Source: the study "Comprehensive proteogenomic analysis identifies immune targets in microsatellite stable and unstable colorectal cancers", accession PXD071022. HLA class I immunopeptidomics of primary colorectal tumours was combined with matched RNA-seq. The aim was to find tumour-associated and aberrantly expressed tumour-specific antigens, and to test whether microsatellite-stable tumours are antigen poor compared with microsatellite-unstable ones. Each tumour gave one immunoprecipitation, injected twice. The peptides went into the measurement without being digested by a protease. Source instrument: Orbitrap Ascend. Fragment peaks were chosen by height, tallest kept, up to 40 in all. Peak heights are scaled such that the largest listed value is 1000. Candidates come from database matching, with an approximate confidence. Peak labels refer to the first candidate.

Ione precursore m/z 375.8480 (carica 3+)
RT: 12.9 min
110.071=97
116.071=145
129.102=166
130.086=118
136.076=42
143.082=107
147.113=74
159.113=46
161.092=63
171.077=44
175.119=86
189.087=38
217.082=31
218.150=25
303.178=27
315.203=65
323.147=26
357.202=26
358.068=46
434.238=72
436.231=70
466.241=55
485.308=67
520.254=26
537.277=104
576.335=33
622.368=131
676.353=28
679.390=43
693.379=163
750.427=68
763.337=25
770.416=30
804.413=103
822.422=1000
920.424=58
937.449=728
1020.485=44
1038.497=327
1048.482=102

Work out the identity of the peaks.
ion	m/z
immonium Y	136.076
a2	161.092
b2-H2O	171.077
y1	175.119
b2	189.087
internal TD	217.082
y2	303.178
y3	466.241
y4-NH3	520.254
y4	537.277
y5-NH3	676.353
y5	693.379
y6-H2O	804.413
y6	822.422
y7-NH3	920.424
y7	937.449
y8-H2O	1020.485
y8	1038.497

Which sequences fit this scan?
STDERAYQR - 99%

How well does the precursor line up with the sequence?
That is an error of +1.0 ppm, since the calculated m/z is 375.8476.

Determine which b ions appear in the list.
b2.